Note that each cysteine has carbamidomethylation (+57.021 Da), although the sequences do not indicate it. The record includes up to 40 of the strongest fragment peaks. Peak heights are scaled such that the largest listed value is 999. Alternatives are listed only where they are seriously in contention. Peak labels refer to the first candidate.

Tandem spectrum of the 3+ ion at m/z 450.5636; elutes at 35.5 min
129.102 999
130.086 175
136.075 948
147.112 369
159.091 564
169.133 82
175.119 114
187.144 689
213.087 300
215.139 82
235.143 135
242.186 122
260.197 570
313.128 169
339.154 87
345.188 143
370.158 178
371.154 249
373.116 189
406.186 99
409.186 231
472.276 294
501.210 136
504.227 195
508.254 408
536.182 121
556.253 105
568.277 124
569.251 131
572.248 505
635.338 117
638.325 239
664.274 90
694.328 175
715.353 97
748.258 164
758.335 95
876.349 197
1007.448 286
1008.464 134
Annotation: y1 +K at 147.112 | y2 +I at 260.197 | y4 +PD at 472.276 | y5 +Y at 635.338 | y8 +PCD at 1007.448 | y8^2 at 504.227 | y9^2 +K at 568.277 | b2 +TL at 215.139 | y1-18 at 129.102 | y1-17 at 130.086 | y2-18 at 242.186 | a2 at 187.144 | PCD internal at 373.116 | KPCD internal at 501.210 | PCDY internal at 536.182 | PCDYPD internal at 748.258 | imm Y at 136.075
Sequence: TLKPCDYPDIK - 99%
PTMs: only the fixed ones | Molecular formula: C60H96N14O19S | Monoisotopic mass: 1348.6697 Da | Cleavages seen: 6 of 10 | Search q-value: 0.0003 | Source protein: Complement factor H (CFH, P08603) | Residues: 321-331 | Species: Homo sapiens | Order taken from the database: T1-L2, P4-D6, P8-D9

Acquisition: The sample was taken from Homo sapiens. The sample: material: L-PRF conditioned medium; extract: conditioned medium, 3 kDa ultrafiltration. The proteins had been digested by trypsin. Fragmentation was carried out by HCD, with LTQ Orbitrap Elite as the instrument.